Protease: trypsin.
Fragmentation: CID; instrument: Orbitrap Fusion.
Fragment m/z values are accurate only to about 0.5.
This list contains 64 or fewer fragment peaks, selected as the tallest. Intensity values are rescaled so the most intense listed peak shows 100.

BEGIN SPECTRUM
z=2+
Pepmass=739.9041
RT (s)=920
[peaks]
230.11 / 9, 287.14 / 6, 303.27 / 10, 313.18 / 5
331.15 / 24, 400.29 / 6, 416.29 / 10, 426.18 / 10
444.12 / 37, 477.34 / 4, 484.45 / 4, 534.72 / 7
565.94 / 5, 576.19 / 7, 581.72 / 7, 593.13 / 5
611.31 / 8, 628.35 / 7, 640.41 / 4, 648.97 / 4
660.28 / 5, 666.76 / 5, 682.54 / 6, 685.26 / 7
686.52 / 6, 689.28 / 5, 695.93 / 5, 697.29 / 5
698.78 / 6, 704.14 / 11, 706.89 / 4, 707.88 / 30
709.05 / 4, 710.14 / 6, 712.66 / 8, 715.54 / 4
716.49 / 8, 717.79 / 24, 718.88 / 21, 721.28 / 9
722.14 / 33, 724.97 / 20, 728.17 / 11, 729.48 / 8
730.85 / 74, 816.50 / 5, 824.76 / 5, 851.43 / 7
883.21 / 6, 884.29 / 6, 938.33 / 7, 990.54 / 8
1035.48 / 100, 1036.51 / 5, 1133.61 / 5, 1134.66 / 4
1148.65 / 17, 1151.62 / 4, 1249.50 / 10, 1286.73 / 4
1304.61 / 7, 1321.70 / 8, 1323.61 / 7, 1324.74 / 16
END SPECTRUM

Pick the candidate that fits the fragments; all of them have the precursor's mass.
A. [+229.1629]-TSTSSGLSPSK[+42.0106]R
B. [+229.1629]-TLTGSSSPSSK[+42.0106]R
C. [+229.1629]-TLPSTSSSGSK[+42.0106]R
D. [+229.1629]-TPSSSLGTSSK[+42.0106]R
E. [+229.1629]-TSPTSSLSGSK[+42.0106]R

(C)

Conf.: confident
Peak labels:
576.19 y5+
851.43 y8+
938.33 y9+
1035.48 y10+
1148.65 y11+
331.15 b1+
444.12 b2+
628.35 b4+
729.48 b5+
816.50 b6+
990.54 b8+
1304.61 b11+
611.31 b4-NH3+
1286.73 b11-H2O+
303.27 a1+
416.29 a2+
426.18 b2-H2O+ or y8++
730.85 precursor-H2O++
1036.51 y10+ 13C